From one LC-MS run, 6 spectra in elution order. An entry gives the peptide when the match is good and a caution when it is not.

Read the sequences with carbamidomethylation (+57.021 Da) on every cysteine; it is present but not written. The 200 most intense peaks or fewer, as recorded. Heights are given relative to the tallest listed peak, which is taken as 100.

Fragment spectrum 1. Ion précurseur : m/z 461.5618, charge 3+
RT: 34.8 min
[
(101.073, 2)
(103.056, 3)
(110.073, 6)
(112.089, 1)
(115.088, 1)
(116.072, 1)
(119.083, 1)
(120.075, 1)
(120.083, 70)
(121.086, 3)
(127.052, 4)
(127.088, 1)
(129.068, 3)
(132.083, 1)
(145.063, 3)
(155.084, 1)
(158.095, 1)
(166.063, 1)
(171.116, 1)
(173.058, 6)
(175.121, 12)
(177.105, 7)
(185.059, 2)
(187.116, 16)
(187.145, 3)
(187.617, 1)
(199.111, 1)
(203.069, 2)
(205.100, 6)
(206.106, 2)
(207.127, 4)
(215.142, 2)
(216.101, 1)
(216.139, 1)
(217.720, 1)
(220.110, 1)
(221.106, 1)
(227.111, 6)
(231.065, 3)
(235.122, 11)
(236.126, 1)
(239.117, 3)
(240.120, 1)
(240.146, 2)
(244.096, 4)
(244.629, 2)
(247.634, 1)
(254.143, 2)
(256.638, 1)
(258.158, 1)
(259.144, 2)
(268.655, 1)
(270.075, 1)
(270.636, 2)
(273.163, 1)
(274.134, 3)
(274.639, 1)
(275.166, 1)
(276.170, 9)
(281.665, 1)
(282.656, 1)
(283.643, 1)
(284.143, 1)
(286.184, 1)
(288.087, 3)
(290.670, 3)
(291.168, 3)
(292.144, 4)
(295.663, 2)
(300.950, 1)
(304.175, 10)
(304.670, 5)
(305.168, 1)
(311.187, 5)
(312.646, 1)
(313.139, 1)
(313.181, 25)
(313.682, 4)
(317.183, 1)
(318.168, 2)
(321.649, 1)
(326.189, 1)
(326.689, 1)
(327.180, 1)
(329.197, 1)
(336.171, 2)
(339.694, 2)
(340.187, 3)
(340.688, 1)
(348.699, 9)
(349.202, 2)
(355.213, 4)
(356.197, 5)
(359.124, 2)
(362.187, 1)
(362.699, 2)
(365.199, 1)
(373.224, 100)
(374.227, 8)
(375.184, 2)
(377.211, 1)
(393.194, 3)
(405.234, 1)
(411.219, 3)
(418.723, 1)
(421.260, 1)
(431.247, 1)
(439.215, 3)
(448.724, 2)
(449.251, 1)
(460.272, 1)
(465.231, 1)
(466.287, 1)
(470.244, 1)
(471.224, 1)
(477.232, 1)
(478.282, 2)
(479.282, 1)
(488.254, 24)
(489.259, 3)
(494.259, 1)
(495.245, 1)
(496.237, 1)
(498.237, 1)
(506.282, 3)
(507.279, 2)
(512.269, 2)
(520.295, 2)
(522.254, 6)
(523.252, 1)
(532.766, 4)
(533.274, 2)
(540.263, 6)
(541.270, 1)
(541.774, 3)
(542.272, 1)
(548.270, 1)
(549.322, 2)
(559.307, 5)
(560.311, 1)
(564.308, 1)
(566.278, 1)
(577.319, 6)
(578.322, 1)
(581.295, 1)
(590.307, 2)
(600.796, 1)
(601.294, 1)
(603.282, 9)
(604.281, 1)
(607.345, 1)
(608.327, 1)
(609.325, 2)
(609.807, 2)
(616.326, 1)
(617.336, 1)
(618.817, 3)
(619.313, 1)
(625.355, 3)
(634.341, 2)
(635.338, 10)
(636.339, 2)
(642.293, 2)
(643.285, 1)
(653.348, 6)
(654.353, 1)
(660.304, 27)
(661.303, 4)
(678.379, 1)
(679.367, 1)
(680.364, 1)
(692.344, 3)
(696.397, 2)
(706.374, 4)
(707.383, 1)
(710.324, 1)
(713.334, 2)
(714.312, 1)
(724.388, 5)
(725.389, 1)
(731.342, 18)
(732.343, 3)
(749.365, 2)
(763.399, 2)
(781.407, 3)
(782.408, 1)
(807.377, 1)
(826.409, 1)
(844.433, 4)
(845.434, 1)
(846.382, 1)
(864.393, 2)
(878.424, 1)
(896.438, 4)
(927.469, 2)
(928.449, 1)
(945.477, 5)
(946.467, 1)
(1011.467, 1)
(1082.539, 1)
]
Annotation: no assignments
Sequences that fit: unidentified

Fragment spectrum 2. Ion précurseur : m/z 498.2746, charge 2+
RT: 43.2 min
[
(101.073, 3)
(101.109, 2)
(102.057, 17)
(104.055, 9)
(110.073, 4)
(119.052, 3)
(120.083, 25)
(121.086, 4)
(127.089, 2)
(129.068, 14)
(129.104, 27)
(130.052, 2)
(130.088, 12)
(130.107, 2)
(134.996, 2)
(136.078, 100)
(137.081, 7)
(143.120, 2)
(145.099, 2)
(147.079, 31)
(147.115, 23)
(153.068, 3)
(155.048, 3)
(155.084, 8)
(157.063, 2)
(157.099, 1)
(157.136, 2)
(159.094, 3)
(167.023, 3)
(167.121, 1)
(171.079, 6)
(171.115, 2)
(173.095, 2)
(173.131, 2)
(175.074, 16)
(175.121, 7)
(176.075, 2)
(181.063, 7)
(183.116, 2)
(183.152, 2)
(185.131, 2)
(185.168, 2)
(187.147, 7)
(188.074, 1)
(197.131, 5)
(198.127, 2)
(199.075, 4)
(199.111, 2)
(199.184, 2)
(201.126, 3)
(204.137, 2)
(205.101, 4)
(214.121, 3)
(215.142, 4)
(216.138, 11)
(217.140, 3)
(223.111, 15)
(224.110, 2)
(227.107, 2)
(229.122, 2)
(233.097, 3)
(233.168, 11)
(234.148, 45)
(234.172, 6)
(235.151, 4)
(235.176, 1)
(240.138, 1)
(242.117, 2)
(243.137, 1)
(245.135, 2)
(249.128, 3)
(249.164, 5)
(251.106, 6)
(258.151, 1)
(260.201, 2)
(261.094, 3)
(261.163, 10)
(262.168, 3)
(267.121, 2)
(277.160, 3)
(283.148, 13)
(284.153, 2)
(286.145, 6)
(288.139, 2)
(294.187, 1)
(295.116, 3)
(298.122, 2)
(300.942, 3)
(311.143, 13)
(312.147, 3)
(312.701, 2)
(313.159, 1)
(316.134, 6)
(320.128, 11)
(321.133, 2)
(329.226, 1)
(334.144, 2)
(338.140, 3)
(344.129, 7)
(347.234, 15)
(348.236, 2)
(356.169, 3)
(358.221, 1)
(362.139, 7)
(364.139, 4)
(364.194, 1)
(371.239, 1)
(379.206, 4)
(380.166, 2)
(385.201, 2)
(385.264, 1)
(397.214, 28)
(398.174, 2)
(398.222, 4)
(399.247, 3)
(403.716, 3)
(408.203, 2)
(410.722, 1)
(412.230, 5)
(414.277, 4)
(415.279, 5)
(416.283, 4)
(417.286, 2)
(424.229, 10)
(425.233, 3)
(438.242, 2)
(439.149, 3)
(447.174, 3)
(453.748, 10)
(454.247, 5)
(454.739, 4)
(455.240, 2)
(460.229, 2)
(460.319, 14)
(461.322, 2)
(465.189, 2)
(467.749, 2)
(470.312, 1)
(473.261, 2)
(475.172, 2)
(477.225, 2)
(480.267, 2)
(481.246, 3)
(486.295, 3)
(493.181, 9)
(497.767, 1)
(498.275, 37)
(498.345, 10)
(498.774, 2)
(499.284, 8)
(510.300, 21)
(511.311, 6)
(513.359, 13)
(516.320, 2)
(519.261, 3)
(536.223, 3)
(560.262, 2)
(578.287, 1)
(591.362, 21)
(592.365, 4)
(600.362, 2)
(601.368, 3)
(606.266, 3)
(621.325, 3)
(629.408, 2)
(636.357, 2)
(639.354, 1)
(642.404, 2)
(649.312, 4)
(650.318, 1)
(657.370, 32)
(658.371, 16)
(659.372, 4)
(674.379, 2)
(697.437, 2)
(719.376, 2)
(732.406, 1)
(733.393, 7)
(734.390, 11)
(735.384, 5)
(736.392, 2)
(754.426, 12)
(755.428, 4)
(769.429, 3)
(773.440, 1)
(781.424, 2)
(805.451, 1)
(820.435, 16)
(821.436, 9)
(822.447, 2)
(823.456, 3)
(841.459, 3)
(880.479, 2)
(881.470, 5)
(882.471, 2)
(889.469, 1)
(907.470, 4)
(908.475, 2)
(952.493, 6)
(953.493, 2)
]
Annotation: no assignments
Sequences that fit: no peptide assigned

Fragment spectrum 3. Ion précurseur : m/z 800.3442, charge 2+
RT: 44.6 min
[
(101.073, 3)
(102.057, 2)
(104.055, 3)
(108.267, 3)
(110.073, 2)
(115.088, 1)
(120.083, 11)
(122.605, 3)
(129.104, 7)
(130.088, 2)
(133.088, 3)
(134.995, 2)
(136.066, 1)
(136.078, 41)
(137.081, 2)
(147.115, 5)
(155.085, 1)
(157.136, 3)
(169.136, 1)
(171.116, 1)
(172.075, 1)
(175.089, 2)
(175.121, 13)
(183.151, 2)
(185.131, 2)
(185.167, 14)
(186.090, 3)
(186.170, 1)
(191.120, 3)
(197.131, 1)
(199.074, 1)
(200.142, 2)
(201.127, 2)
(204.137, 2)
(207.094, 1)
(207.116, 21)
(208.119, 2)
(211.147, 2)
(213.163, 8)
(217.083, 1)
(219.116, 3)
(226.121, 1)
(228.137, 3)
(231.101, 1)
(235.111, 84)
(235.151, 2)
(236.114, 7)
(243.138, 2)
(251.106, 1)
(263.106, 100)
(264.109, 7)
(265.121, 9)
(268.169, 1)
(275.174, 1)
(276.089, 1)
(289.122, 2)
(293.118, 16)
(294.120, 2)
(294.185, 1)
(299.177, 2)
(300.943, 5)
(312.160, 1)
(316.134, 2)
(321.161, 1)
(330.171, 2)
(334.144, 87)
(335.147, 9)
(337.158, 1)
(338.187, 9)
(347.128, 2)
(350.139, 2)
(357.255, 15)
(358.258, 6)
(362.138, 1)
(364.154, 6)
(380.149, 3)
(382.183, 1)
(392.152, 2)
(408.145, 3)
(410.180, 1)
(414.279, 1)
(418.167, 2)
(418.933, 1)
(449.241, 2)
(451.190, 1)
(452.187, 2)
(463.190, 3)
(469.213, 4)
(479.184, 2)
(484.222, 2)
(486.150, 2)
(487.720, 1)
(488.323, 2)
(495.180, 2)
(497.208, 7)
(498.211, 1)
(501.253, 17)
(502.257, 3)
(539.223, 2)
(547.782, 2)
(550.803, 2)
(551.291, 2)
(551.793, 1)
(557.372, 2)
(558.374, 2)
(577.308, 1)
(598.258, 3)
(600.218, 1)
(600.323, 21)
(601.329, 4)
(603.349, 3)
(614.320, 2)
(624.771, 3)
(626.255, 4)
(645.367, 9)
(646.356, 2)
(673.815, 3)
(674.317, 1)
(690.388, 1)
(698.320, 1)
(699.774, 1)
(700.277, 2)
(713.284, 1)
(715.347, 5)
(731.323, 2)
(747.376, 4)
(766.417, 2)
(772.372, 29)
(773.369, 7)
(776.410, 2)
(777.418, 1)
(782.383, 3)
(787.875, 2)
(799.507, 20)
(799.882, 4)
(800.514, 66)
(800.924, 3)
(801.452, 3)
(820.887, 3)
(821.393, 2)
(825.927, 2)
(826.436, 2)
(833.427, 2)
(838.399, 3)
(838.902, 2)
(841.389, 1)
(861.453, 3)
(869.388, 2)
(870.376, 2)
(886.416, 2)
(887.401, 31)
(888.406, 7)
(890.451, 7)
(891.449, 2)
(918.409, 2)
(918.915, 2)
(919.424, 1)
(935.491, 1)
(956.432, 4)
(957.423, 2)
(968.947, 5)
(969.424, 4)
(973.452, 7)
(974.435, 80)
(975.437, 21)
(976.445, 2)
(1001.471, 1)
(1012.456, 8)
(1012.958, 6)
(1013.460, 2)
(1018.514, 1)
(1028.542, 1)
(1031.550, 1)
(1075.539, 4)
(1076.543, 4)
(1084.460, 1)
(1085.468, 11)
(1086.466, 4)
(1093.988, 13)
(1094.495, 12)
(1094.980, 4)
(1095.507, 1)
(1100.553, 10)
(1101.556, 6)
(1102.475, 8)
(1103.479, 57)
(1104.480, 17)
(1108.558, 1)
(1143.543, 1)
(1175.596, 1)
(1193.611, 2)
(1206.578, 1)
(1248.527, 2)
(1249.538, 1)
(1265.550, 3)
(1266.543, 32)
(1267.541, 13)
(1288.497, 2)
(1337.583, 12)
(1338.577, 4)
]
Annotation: no assignments
Sequences that fit: none found

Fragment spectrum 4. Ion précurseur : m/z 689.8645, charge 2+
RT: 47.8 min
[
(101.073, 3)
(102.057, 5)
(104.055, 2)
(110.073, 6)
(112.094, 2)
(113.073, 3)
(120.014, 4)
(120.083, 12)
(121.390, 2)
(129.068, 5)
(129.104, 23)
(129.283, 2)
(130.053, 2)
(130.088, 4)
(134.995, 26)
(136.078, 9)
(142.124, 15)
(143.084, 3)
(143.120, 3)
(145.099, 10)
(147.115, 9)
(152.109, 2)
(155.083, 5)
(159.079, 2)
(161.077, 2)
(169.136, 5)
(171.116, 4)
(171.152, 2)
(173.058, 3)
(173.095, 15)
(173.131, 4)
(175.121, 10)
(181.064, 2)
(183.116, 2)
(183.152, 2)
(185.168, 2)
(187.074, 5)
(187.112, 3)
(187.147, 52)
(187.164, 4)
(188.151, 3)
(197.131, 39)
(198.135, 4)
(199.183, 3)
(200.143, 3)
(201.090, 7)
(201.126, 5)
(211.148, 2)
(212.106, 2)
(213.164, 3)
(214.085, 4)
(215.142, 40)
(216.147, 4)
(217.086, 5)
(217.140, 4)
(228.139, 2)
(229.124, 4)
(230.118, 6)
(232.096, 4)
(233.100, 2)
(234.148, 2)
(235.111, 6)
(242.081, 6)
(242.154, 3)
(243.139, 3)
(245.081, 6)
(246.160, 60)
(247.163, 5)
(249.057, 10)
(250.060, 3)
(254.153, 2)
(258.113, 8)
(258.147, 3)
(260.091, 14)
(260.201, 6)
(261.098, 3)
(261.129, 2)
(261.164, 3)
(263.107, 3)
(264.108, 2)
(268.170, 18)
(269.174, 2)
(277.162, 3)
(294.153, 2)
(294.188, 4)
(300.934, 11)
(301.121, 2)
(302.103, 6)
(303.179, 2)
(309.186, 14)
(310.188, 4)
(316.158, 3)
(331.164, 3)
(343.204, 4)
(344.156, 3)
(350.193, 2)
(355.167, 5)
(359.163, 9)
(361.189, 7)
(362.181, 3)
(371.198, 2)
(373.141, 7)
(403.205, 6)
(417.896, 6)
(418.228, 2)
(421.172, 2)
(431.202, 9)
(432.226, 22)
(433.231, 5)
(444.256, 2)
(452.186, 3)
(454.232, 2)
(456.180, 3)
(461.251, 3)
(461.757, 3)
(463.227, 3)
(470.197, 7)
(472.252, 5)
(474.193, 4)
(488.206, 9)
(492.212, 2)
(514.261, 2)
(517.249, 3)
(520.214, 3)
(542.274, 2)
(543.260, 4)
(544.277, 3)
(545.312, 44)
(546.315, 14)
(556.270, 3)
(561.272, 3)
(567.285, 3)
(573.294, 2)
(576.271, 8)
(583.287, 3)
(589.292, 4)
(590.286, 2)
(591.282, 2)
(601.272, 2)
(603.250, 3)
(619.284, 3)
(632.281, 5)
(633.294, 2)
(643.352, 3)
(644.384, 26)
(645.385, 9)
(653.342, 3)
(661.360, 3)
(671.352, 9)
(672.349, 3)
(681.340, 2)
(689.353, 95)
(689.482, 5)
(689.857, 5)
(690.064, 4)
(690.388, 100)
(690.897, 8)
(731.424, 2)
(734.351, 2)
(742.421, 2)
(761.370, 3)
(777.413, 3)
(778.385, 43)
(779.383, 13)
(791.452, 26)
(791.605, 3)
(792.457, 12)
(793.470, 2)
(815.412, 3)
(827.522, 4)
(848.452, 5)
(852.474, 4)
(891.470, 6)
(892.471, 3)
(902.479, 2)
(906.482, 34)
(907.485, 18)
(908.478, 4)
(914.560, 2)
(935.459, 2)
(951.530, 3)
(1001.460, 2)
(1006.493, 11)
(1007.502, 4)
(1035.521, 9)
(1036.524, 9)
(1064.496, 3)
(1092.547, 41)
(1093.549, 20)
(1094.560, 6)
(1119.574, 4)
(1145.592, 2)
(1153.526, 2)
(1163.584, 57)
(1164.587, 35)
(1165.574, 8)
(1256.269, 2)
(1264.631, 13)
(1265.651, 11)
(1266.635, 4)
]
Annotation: no assignments
Sequences that fit: no reliable match

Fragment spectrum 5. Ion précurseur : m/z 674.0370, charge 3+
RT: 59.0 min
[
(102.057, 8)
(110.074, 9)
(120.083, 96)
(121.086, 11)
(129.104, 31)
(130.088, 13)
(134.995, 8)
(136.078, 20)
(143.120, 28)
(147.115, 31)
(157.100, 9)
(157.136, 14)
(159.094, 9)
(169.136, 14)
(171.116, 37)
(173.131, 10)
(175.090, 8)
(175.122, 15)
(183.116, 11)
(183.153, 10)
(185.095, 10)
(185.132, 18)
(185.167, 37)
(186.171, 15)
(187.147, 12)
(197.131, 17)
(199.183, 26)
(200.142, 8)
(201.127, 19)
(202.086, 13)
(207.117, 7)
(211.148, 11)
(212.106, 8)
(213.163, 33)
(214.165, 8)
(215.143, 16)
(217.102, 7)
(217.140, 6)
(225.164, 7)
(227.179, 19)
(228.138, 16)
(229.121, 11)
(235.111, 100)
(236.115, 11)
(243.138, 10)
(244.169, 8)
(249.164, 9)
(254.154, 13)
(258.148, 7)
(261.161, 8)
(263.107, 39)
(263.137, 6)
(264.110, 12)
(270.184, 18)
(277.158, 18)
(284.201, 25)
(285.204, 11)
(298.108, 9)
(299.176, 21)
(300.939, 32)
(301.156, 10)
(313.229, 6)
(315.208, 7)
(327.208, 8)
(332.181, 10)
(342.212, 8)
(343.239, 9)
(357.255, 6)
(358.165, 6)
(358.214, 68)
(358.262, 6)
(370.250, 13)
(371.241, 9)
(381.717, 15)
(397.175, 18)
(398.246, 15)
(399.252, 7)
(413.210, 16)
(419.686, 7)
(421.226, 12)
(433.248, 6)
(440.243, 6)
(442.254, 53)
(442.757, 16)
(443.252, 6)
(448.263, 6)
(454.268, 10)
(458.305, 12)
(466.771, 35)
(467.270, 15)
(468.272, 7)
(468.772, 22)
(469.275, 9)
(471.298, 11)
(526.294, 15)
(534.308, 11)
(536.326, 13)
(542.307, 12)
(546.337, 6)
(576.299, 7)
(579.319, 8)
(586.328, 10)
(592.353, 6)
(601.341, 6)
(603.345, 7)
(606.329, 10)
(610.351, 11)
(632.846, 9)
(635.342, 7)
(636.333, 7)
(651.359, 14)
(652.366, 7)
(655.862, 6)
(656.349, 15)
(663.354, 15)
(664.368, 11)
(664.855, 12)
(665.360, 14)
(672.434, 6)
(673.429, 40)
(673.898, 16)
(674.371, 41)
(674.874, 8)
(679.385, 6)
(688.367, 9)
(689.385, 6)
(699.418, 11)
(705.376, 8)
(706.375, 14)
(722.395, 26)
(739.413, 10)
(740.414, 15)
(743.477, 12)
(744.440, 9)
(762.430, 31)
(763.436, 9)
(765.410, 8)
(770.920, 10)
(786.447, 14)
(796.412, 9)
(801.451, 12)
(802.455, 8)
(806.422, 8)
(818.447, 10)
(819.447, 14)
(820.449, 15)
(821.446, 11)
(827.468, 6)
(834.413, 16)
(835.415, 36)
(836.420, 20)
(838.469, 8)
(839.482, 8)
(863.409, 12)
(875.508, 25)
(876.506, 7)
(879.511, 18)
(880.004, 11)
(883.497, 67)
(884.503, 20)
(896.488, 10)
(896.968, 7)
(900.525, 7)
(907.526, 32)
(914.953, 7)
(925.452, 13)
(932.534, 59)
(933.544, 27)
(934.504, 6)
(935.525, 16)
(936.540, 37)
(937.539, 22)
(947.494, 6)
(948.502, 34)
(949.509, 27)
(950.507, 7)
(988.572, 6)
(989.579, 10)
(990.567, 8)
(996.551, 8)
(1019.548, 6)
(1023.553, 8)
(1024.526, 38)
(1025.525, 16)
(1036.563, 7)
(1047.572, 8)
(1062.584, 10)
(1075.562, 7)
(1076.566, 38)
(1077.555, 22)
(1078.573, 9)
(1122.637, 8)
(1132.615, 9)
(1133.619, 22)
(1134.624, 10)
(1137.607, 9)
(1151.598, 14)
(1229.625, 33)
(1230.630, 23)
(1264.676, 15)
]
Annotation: 147.115: y1 +K; 261.161: y2 +N; 358.214: y3 +P; 471.298: y4 +I; 586.328: y5 +D; 699.418: y6 +I; 786.447: y7 +S; 883.497: y8 +P; 442.254: y8(2+); 879.511: y16(2+); 263.107: b2 +DF; 796.412: b7; 925.452: b8 +E; 1024.526: b9 +V; 1137.607: b10 +I; 129.104: y1-H2O; 130.088: y1-NH3; 454.268: y4-NH3; 433.248: y8-H2O(2+); 235.111: a2; 413.210: int(PSID); 421.226: int(PSVH); 526.294: int(PSIDI); 534.308: int(PSVHI); 663.354: int(PSVHIE); 102.057: imm(E); 110.074: imm(H); 120.083: imm(F); 121.086: imm(F) 13C; 236.115: a2 13C; 264.110: b2 13C; 442.757: y8(2+) 13C; 884.503: y8 13C; 1025.525: b9 13C
Sequences that fit:
* DFPSVHIEVIPSIDIPNK [0.98]
Elemental formula: C93H146N22O28

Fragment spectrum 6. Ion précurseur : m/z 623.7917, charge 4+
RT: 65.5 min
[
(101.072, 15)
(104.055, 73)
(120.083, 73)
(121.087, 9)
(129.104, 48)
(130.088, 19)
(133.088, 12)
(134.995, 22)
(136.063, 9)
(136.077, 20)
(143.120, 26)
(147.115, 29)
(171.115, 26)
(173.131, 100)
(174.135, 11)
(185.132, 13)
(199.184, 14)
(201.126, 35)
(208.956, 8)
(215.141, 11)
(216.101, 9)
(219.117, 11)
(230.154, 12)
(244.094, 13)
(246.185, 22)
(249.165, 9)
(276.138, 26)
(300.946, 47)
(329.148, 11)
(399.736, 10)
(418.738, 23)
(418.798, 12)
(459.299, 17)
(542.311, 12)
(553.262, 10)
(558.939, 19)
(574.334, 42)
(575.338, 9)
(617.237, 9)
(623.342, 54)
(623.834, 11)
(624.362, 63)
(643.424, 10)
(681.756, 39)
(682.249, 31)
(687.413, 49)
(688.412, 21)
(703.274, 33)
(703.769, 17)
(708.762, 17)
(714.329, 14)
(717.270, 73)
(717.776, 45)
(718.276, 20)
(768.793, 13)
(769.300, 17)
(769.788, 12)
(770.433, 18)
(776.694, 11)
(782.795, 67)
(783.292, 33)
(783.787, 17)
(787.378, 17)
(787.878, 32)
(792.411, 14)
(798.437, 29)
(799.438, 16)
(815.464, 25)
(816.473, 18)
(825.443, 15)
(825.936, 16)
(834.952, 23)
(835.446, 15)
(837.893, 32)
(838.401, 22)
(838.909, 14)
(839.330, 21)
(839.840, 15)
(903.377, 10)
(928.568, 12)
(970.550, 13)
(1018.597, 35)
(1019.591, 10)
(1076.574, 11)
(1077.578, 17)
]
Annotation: no assignments
Sequences that fit: no peptide assigned

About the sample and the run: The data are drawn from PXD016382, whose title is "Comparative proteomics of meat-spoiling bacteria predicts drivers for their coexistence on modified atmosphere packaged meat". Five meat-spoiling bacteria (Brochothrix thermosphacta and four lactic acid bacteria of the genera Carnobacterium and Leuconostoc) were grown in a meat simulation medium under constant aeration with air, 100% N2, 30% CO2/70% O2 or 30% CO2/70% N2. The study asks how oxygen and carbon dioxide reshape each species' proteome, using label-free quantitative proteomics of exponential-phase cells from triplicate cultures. Sample details: material: bacterial cells; medium: meat simulation medium; time: exponential growth phase. Protease: trypsin. The fragmentation method was HCD, and the measurements were made on Q Exactive HF-X.